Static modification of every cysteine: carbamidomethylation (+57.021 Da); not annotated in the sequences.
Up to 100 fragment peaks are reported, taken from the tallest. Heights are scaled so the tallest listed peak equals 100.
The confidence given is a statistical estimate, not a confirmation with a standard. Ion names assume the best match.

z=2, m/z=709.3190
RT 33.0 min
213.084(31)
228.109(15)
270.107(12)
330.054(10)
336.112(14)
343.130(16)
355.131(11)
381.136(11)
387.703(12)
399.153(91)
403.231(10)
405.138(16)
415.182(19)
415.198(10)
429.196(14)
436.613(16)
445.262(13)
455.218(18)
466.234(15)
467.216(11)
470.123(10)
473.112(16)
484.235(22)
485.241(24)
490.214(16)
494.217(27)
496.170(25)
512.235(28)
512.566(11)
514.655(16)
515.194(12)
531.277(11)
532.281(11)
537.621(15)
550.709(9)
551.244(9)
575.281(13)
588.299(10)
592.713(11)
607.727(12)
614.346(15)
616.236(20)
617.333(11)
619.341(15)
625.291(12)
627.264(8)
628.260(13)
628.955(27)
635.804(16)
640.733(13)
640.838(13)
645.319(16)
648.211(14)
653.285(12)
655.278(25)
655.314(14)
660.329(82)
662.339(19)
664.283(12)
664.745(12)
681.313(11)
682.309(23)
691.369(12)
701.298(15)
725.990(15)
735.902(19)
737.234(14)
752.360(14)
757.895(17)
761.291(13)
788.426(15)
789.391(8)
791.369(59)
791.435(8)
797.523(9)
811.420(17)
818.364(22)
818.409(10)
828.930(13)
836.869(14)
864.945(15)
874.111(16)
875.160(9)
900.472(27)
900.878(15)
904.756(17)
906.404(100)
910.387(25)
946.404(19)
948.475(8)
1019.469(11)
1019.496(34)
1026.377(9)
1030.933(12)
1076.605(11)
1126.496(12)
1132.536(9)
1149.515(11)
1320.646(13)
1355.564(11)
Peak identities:
270.107,b3
381.136,b4-H2O
399.153,b4
403.231,y3
429.196,int. AEID
455.218,int. PDEL
494.217,b5-H2O
512.235,b5
532.281,y4
627.264,b6
660.329,y6
791.369,y7
906.404,y8
1019.496,y9
Proposed sequence: GPDELDMGAEIDR - confident
Mods: none
Elemental formula: C57H92N16O24S
Monoisotopic mass: 1416.6191 Da
Backbone bonds with an ion: 7 of 12
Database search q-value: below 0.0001
Protein match: Methyl-accepting chemotaxis protein (CCNA_00538, A0A0H3C5P6)
Protein positions: 69-81
Organism: Caulobacter vibrioides

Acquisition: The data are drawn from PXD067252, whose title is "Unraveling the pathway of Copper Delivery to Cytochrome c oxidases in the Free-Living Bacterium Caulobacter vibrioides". Derived from Caulobacter vibrioides NA1000. Experimental condition: strain: NA1000; material: whole cells. Protease used: trypsin. Instrument | timsTOF Pro.